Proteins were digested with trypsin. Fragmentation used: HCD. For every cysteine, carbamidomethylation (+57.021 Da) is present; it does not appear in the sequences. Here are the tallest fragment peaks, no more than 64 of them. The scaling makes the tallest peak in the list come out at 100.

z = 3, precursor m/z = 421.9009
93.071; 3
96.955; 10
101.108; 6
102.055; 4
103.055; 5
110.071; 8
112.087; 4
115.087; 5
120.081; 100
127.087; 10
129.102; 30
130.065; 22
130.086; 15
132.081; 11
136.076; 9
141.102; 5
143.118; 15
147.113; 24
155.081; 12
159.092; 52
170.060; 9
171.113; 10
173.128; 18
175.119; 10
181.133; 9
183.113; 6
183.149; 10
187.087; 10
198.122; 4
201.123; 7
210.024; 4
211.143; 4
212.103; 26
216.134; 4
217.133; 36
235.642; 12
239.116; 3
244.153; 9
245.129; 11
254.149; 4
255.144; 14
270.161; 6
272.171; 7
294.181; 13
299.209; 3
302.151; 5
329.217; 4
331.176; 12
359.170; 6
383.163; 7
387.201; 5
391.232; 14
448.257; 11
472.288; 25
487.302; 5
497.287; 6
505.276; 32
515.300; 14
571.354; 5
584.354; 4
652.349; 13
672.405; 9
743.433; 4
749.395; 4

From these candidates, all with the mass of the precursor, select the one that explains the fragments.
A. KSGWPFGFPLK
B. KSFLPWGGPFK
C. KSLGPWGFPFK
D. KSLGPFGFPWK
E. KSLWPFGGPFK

Candidate E. Matches (b and y ions) = 2 for A, 6 for B, 5 for C, 3 for D and 10 for E.

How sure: 99%
Fragment annotation: 101.108 -> a1 | 120.081 -> F immonium | 127.087 -> int(GP-CO) | 129.102 -> y1-H2O | 130.086 -> y1-NH3 | 147.113 -> y1 | 155.081 -> int(GP) | 159.092 -> W immonium | 173.128 -> int(SL-CO) | 183.113 -> int(SL-H2O) | 198.122 -> b2-H2O | 201.123 -> int(SL) | 212.103 -> int(GGP) | 216.134 -> b2 | 217.133 -> int(PF-CO) | 245.129 -> int(PF) | 294.181 -> y2 | 302.151 -> int(PFG) | 329.217 -> b3 | 359.170 -> int(PFGG) | 387.201 -> int(SLW) | 391.232 -> y3 | 448.257 -> y4 | 487.302 -> a4 | 497.287 -> b4-H2O | 505.276 -> y5 | 515.300 -> b4 | 652.349 -> y6 | 749.395 -> y7